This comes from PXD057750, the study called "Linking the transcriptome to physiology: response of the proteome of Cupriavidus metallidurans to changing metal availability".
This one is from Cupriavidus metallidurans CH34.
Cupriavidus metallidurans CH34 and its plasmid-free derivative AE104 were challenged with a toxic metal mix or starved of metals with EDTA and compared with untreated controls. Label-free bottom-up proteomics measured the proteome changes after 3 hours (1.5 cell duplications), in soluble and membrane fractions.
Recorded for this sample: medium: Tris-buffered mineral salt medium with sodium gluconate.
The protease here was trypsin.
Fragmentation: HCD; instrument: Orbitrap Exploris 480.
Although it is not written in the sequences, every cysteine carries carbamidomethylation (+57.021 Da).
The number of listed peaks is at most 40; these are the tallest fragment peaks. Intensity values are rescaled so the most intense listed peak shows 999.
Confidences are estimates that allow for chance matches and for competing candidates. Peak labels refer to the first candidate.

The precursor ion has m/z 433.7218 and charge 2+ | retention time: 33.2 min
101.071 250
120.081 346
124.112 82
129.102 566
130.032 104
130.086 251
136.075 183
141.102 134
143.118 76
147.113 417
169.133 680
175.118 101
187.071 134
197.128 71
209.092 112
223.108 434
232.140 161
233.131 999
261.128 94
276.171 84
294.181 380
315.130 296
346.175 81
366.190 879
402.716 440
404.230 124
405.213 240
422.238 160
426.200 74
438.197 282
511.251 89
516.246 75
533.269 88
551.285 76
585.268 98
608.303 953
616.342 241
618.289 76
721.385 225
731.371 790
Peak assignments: 175.118 -> y1 | 232.140 -> y2 | 616.342 -> y6 | 223.108 -> a2 | 136.075 -> imm(Y)
Suggested sequence: SYGVIDGR (90%)
Monoisotopic mass: 865.4294 Da
Explained intensity: 10%
Order taken from the database: S1-Y2, G3-D6